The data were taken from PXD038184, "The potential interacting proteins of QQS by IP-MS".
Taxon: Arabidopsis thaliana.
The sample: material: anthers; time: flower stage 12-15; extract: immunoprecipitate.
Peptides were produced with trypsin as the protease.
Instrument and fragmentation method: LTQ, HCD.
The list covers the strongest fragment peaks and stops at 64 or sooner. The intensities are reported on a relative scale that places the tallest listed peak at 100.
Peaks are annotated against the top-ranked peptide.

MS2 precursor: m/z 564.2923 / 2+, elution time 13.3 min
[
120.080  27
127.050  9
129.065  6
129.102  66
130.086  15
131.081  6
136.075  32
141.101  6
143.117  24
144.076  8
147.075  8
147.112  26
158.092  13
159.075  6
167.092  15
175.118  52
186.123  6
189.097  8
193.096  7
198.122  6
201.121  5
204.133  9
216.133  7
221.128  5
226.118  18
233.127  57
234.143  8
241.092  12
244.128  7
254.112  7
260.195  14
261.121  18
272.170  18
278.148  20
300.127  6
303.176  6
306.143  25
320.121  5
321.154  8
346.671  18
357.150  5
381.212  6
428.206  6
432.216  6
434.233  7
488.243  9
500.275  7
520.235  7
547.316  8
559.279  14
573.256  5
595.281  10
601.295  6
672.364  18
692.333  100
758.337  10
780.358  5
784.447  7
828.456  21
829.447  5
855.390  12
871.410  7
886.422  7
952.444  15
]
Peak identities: 175.118 y1+ +R; 488.243 y4+ +PTD; 559.279 y5+ +A; 672.364 y6+ +I; 828.456 y8+ +GV; 300.127 b2+ +[Carbamidomethyl]-NQ; 357.150 b3+ +G; 158.092 y1-NH3+; 144.076 a1+
Match: [Carbamidomethyl]-NQGVIAPTDR - fair, 75%
Precursor neutral mass: 1126.570 Da